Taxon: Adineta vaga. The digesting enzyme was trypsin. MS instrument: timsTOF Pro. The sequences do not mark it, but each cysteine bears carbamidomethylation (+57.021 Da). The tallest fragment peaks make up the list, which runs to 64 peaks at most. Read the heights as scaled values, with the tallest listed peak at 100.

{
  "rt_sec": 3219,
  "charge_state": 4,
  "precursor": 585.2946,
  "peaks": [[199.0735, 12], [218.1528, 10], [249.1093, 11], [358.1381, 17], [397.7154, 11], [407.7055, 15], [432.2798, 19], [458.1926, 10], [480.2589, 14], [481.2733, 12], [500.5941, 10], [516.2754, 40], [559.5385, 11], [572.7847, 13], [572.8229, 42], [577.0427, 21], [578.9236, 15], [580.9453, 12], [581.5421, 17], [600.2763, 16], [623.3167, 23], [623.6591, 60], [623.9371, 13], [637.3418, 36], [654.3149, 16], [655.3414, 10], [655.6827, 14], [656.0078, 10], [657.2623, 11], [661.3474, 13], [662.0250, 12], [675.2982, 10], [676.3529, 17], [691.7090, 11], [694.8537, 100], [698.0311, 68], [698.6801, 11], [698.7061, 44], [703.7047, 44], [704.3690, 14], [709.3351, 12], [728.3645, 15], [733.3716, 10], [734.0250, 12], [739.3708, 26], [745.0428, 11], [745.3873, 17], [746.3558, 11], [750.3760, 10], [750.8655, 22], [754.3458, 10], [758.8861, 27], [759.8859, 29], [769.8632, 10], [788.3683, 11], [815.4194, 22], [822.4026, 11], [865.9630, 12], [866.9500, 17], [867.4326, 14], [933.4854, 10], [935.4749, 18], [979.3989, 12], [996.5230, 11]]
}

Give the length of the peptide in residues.
Number of residues: 20.

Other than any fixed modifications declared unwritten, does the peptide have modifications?
No modifications to list.

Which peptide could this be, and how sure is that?
DNQIHTLQDEIARQDETIAK
Estimated confidence: 0.99

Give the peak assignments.
* 218.1528 = y2
* 358.1381 = b3
* 432.2798 = y4
* 480.2589 = internal QIHT
* 516.2754 = y9^2
* 572.8229 = y10^2
* 623.3167 = y16^3
* 637.3418 = y11^2
* 654.3149 = b11^2
* 676.3529 = y6
* 694.8537 = y12^2
* 703.7047 = y18^3
* 709.3351 = b6
* 750.3760 = y13-17^2
* 758.8861 = y13^2
* 815.4194 = y14^2
* 822.4026 = b7
* 865.9630 = y15^2

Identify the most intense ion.
Peak m/z 694.8537 -> y12^2: the last 12 residues (DEIARQDETIAK), charge 2+.

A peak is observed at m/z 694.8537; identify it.
m/z 694.8537, ion y12^2, the last 12 residues (DEIARQDETIAK), charge 2+.